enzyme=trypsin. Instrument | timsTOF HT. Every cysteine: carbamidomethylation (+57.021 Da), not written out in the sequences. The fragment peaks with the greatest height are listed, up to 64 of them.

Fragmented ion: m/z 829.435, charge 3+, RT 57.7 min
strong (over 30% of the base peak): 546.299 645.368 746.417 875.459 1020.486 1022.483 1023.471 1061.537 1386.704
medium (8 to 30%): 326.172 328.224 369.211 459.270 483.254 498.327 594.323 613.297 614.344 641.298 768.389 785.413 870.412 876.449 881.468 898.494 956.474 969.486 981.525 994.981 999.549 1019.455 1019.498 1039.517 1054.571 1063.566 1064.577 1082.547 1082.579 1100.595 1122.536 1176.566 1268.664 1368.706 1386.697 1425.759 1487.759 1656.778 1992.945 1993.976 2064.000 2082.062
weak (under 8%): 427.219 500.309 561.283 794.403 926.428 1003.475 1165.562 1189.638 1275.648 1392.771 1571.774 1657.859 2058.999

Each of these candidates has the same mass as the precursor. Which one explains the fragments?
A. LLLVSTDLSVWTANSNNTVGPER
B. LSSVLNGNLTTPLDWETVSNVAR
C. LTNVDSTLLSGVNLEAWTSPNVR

LSSVLNGNLTTPLDWETVSNVAR, candidate B. The b and y ions that match come to 0 for A, 16 for B and 0 for C.

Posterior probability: 99%
Annotation: 326.172 [PLD internal] | 369.211 [b4-H2O] | 427.219 [TPLD internal] | 459.270 [y4] | 500.309 [b5] | 546.299 [y5] | 614.344 [b6] | 641.298 [PLDWE internal] | 645.368 [y6] | 746.417 [y7] | 768.389 [b8-NH3] | 785.413 [b8] | 875.459 [y8] | 881.468 [b9-NH3] | 898.494 [b9] | 999.549 [b10] | 1061.537 [y9] | 1082.579 [b11-H2O] | 1100.595 [b11] | 1176.566 [y10] | 1368.706 [y12-H2O] | 1386.704 [y12] | 1425.759 [b14] | 1487.759 [y13] | 1571.774 [y14-NH3] | 2082.062 [y19-H2O]
Probably co-isolated: TLIVAPQTAGCVGVVPM[Oxidation]QCLQVK, charge 3, m/z 829.10; its peaks: 328.224 [b3] | 498.327 [b5] | 1019.498 [y8] | 1268.664 [b13]